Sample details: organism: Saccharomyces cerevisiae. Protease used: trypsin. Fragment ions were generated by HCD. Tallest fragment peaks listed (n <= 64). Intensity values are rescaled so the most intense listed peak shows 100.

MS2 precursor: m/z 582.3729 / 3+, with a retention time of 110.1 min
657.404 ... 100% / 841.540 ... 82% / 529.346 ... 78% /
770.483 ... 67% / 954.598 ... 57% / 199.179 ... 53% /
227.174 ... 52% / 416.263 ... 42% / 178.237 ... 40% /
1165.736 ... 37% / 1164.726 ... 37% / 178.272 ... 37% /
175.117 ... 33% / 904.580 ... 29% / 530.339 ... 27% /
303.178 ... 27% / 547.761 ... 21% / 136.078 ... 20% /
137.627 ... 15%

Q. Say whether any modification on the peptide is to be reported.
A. No modification to report.

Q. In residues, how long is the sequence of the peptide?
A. 16 amino acid residues.

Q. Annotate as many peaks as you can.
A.
175.117,y1
199.179,a2
227.174,b2
303.178,y2
416.263,y3
529.346,y4
657.404,y5
770.483,y6
841.540,y7
904.580,b9
954.598,y8
1164.726,y10
1165.736,y10 13C

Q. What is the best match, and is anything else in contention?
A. ILVGPTPLLALQLIQR
ID confidence: very strong
Lower-ranked matches: none close

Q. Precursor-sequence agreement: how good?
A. Calculated m/z 582.3731 implies an error of -0.3 ppm.

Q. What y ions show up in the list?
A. y1, y2, y3, y4, y5, y6, y7, y8 and y10.

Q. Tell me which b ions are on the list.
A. b2 and b9.